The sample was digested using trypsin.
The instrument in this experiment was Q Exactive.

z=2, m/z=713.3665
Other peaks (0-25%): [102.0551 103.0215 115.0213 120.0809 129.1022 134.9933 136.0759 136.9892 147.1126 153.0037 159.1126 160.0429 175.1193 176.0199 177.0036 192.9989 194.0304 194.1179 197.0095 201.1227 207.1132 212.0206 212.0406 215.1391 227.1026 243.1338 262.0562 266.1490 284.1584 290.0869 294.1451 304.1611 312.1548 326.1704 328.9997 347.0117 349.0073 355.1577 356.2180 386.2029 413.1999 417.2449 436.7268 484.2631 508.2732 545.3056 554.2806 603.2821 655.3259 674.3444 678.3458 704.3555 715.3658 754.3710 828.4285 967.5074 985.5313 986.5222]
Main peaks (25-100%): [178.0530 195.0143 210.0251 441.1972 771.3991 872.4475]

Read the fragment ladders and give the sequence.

A neutral mass of 1424.718 Da follows from the precursor at m/z 713.3665 with charge 2+.

y series, read from the C-terminus, beginning at water plus a proton (19.018):
y1 175.1193: +156.1015 = R
y2 304.1611: +129.0418 = E
y3 417.2449: +113.0838 = L/I
y4 545.3056: +128.0607 = Q
y5 674.3444: +129.0388 = E
y6 771.3991: +97.0547 = P
y7 872.4475: +101.0484 = T
y8 985.5313: +113.0838 = L/I
From the last y ion up to MH+: 440.19 = an open gap

In the b series, reading runs from the N-terminus and begins at a proton (1.007):
b? 312.1548: +311.1475 = an open gap
b? 441.1972: +129.0424 = E
b? 554.2806: +113.0834 = L/I
b? 655.3259: +101.0453 = T

Partial sequence: {311.1475}ELTPEQLER. L is written for L/I.

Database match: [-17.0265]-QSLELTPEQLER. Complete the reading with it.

- [-17.0265]-QSL: calculated 311.148, observed 311.1475
The whole peptide comes to 1424.715 Da, against 1424.718 measured.

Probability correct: 0.99
Peak assignments: {"immonium E": 102.0551, "y1": 175.1193, "SL internal": 201.1227, "LT internal": 215.1391, "PE internal": 227.1026, "LE internal": 243.1338, "a3": 284.1584, "b3-H2O": 294.1451, "y2": 304.1611, "b3": 312.1548, "PEQ internal": 355.1577, "LEL internal": 356.2180, "y6++": 386.2029, "a4": 413.1999, "y3": 417.2449, "y7++": 436.7268, "b4": 441.1972, "y8-H2O++": 484.2631, "y4": 545.3056, "b5": 554.2806, "b6": 655.3259, "y5": 674.3444, "parent-H2O++": 704.3555, "y6-NH3": 754.3710, "y6": 771.3991, "y7": 872.4475, "y8": 985.5313}